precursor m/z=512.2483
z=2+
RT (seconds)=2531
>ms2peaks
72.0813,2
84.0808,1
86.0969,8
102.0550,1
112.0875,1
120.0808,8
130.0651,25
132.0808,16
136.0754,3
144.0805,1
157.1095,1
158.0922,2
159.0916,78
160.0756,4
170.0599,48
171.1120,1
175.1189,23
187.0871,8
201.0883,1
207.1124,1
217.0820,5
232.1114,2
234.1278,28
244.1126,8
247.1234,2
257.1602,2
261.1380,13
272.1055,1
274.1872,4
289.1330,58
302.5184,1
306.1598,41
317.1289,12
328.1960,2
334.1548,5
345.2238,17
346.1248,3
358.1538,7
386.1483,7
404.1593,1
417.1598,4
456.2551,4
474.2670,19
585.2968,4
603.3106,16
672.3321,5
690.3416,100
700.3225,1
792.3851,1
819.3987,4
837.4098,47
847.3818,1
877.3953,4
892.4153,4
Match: WFSEEAVR
Match probability: 99%
Modifications: none
Monoisotopic mass: 1022.4821 Da
Share of listed intensity explained: 60%
Bond coverage: 7 of 7
Stretches of unproven order: none
Interpreted peaks: 175.1189: y1, 274.1872: y2, 345.2238: y3, 474.2670: y4, 603.3106: y5, 690.3416: y6, 837.4098: y7, 334.1548: b2, 157.1095: y1-H2O, 158.0922: y1-NH3, 257.1602: y2-NH3, 328.1960: y3-NH3, 456.2551: y4-H2O, 585.2968: y5-H2O, 672.3321: y6-H2O, 819.3987: y7-H2O, 306.1598: a2, 171.1120: int. AV, 201.0883: int. EA, 217.0820: int. SE, 346.1248: int. SEE, 417.1598: int. SEEA, 72.0813: imm V, 102.0550: imm E, 112.0875: imm R-NH3, 120.0808: imm F, 159.0916: imm W

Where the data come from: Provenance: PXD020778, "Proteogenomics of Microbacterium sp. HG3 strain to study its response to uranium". Sample species: Microbacterium sp. The sample: strain: HG3. Proteolysis was carried out with trypsin. The spectra were recorded on Q Exactive HF.